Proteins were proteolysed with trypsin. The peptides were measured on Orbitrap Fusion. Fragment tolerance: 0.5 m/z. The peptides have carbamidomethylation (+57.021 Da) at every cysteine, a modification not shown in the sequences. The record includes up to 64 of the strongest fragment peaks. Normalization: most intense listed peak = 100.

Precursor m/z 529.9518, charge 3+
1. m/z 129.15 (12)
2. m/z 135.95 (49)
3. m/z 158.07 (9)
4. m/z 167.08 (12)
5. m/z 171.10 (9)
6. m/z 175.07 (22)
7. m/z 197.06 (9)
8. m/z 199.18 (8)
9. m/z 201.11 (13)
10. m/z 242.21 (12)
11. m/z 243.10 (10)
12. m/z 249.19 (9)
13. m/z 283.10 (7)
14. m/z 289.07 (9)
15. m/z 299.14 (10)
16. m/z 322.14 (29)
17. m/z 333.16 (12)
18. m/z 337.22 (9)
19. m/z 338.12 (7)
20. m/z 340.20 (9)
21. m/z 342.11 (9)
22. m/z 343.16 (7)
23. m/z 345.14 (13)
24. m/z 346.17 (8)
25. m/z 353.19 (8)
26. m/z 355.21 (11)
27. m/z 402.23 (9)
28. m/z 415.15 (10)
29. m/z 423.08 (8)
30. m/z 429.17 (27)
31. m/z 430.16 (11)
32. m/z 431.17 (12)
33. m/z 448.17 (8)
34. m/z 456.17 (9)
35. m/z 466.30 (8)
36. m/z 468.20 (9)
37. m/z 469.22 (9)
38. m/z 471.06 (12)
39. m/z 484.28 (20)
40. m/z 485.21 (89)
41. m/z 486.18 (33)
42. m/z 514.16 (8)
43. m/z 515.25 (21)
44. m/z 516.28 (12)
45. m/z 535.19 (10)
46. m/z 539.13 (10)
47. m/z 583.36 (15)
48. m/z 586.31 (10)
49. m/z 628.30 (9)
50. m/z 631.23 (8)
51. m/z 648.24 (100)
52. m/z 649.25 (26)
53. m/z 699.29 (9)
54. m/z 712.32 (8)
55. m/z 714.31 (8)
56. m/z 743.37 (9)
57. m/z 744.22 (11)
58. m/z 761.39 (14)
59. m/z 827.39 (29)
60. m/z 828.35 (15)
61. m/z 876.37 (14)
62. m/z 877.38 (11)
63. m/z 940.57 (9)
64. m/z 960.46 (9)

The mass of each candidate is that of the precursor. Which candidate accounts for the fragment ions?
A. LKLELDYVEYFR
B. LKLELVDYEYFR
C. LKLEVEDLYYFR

C, i.e. LKLEVEDLYYFR. Counting the matched b and y ions gives 10 for A, 8 for B and 15 for C.

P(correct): 0.99
Ion assignments: y4 = 648.24, y3 = 485.21, imm(Y) = 135.95, y3 13C = 486.18, b7 = 827.39, y2 = 322.14, y4 13C = 649.25, y1 = 175.07, b4 = 484.28, b5 = 583.36, b7 13C = 828.35, y5 = 761.39, y6 = 876.37, b2 = 242.21, b8++ = 471.06, b3 = 355.21, b8 = 940.57, y3-NH3 = 468.20, b3-H2O = 337.22, y5-H2O = 743.37, y1-NH3 = 158.07, y4-NH3 = 631.23, b4-H2O = 466.30, b6 = 712.32